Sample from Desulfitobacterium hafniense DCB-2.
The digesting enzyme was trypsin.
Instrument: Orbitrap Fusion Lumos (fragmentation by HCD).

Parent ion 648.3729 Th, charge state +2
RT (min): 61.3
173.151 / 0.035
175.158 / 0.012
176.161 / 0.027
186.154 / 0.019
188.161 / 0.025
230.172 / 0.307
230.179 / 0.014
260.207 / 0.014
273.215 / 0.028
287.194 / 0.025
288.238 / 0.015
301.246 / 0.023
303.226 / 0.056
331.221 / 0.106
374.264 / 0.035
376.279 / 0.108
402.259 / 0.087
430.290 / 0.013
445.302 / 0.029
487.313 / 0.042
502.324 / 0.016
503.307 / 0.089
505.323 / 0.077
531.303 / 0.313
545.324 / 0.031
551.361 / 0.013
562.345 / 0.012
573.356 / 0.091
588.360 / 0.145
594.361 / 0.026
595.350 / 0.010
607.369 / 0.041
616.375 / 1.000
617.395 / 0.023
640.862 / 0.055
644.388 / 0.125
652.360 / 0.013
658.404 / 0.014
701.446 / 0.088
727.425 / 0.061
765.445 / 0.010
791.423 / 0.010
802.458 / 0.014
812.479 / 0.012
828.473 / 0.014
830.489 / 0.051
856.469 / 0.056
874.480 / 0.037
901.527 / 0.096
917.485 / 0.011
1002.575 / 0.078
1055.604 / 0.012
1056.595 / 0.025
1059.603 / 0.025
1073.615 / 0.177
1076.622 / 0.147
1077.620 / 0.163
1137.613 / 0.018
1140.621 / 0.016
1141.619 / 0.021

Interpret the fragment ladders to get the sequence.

The precursor is at m/z 648.3729, its charge is 2+, and its neutral mass is 1294.731 Da.

The y ladder begins at 19.018 (water plus a proton) and is read from the C-terminus:
y1 376.279: +357.261 = K(+229.16)
y2 505.323: +129.044 = E
y3 652.360: +147.037 = M(+15.99)
y4 765.445: +113.085 = L/I
From the final y ion to the full peptide (MH+): 530.29 = an unread stretch

The b ladder begins at 1.007 (a proton) and is read from the N-terminus:
b1 331.221: +330.214 = T with the terminal +229.16
b2 402.259: +71.038 = A
b3 531.303: +129.044 = E
b4 644.388: +113.085 = L/I
b5 791.423: +147.035 = M(+15.99)
From the final b ion to the full peptide (MH+, water subtracted): 486.30 = a gap consistent with E + K(+229.16)

Sequence matched: [+229.1629]-TAEIM[+15.9949]EK[+229.1629] (theoretical mass 1294.721 Da). The masses do not tell L from I, so that choice is not read from the ladders.

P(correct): 99%
Assignments: whole tag at 230.172, a1 at 303.226, b1 at 331.221, a2 at 374.264, y1 at 376.279, b2 at 402.259, y2-18 at 487.313, a3 at 503.307, y2 at 505.323, b3 at 531.303, y3-64 at 588.360, p-64^2 at 616.375, b4 at 644.388, y3 at 652.360, y4-64 at 701.446, b5-64 at 727.425, y4 at 765.445, b5 at 791.423, y5-64 at 830.489, b6-64 at 856.469, y6-64 at 901.527